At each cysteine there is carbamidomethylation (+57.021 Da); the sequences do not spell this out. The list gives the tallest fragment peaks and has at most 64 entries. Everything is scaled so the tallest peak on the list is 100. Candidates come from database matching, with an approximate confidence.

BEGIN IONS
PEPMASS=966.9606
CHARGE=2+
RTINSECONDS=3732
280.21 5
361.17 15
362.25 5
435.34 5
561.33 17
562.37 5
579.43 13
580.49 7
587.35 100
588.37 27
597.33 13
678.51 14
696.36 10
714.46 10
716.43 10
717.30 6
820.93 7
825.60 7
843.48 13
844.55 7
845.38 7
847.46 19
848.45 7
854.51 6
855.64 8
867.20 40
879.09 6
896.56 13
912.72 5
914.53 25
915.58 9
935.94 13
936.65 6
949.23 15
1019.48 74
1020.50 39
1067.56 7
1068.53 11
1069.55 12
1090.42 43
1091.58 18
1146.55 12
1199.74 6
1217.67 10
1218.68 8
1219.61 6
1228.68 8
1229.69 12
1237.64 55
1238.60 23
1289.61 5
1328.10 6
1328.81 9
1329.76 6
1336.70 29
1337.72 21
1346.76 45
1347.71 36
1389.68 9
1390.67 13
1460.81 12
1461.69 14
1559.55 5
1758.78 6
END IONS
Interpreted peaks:
m/z 361.17: y2 +WR
m/z 587.35: y4 +PE
m/z 716.43: y5 +E
m/z 847.46: y6 +M
m/z 1019.48: y8 +GD
m/z 1090.42: y9 +A
m/z 1237.64: y10 +F
m/z 1336.70: y11 +V
m/z 867.20: y15++
m/z 597.33: b6
m/z 696.36: b7 +V
m/z 843.48: b8 +F
m/z 914.53: b9 +A
m/z 1217.67: b12 +GDM
m/z 1346.76: b13 +E
m/z 1758.78: b16 +PEW
m/z 280.21: b3-H2O
m/z 579.43: b6-H2O
m/z 678.51: b7-H2O
m/z 825.60: b8-H2O
m/z 896.56: b9-H2O
m/z 1068.53: b11-H2O
m/z 1199.74: b12-H2O
m/z 1328.81: b13-H2O
m/z 588.37: y4 M+1
m/z 717.30: y5 M+1
m/z 844.55: b8 M+1
m/z 848.45: y6 M+1
m/z 915.58: b9 M+1
m/z 1020.50: y8 M+1
m/z 1091.58: y9 M+1
m/z 1218.68: b12 M+1
m/z 1238.60: y10 M+1
m/z 1329.76: b13-H2O M+1
m/z 1337.72: y11 M+1
m/z 1347.71: b13 M+1
Peptide candidates:
1) EAPVTVVFAGDMEPEWR (confident, 99%)
PTMs: none
Formula: C87H129N21O27S
Calculated mass: 1931.9087 Da
Matched intensity: 76%
Bond coverage: 10 of 16
From protein: Nitroreductase, putative (Tb07.21H15.90, Q57XU3)
Protein's organism: Trypanosoma brucei
Observed mass: 1931.907 Da
Stretches of unproven order: E1-A2, P3-V6, G10-D11, P14-E15

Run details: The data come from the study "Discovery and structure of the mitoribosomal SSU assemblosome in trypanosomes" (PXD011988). Derived from Trypanosoma brucei brucei TREU927. The protease here was trypsin. Instrument: LTQ Orbitrap Elite. The fragment scans are low resolution (about ±0.5 m/z).